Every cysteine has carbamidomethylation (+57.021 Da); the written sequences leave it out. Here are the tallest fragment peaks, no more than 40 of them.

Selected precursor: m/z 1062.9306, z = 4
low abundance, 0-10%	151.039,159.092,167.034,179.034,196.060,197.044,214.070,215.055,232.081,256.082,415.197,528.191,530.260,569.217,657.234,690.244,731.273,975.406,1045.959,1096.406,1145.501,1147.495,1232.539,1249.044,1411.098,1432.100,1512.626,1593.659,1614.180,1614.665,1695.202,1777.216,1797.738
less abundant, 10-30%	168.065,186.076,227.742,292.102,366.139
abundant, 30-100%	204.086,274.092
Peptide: LDWLGN[Glycan:HexNAc6Hex4NeuAc1]CSGLNDESYGYK (prob. 0.90)
Modifications: an N-glycan of composition HexNAc6Hex4NeuAc1 on N6 | Theoretical neutral mass: 4247.6881 Da | Precursor error: +1.2 ppm | Bond coverage: 5 of 17 | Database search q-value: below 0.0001 | Measured neutral mass: 4247.693 Da | Residues the ladder does not order: L1-W3, L4-C7, G9-L10, N11-S14, Y15-K18
Assignments:
m/z 204.086: ox HexNAc
m/z 274.092: ox NeuAc-H2O
m/z 168.065: ox HexNAc-2H2O
m/z 186.076: ox HexNAc-H2O
m/z 366.139: ox HexHexNAc
m/z 292.102: ox NeuAc
m/z 657.234: ox HexHexNAcNeuAc
m/z 1147.495: Y1++
m/z 159.092: immonium W
m/z 528.191: ox Hex2HexNAc
m/z 1249.044: Y2++
m/z 1232.539: y11+
m/z 975.406: y8+
m/z 1045.959: Y0++
m/z 530.260: y4+
m/z 415.197: b3+
m/z 1411.098: Y4++
m/z 1145.501: y10+

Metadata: Proteolysis: trypsin. Fragmentation type: HCD.